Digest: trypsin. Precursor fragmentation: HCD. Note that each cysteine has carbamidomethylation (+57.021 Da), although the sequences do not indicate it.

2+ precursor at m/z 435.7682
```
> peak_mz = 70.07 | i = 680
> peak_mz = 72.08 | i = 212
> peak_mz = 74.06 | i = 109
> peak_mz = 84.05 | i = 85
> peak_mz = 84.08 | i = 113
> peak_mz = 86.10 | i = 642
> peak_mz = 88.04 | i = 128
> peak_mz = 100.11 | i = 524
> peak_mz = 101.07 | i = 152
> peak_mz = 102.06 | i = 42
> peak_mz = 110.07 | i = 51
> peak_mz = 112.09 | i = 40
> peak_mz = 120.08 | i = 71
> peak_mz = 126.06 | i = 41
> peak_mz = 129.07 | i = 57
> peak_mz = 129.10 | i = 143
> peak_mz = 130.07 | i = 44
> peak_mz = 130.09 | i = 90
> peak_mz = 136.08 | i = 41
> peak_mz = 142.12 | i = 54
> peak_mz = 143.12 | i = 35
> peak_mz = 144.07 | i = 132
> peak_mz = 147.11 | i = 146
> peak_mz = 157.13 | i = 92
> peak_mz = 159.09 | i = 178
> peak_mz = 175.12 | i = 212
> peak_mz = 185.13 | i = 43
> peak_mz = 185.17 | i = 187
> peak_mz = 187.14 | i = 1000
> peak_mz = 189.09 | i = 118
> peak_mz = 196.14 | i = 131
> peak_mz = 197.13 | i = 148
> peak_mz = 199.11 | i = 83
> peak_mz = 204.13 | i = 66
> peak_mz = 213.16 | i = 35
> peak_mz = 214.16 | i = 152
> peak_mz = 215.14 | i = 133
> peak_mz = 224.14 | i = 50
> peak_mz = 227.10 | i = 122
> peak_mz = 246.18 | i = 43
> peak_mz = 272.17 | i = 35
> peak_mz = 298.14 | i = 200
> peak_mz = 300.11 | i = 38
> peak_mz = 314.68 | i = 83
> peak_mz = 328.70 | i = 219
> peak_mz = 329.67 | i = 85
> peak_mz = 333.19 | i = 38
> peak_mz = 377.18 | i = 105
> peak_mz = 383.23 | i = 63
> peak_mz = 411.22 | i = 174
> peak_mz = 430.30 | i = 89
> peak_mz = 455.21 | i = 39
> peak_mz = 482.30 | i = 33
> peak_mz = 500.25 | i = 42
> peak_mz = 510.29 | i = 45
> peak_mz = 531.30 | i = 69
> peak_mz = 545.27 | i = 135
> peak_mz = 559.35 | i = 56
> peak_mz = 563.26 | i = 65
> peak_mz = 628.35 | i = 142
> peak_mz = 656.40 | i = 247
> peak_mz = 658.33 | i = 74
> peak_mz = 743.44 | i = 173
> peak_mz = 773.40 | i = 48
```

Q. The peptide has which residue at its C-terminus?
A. Lysine, i.e. K.

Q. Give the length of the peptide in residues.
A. 8 amino acid residues.

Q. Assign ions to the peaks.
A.
  187.14 a2
  70.07 imm P
  86.10 imm L/I
  656.40 y6
  328.70 y6 2+
  72.08 imm V
  298.14 internal PEA
  185.17 internal LV-CO
  411.22 internal IPEA
  197.13 b2-H2O
  147.11 y1
  129.10 y1-H2O
  215.14 b2
  227.10 internal PE
  84.08 imm K-NH3
  74.06 a1
  157.13 internal AL-CO
  130.09 y1-NH3
  430.30 y4
  84.05 imm E-H2O
  199.11 internal PE-CO
  559.35 y5
  510.29 internal PEALV
  185.13 internal AL
  246.18 y2
  102.06 imm E
  213.16 internal LV

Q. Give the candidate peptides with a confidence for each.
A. TIPEALVK (0.99)

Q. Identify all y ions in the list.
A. y1, y2, y4, y5 and y6.

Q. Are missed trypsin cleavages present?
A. No, none.

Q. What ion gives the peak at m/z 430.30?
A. Identity of m/z 430.30: y4 - the last 4 residues (ALVK), charge 1+.

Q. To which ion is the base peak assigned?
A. m/z 187.14 is identified as a2, representing the first 2 residues (TI), charge 1+, minus CO.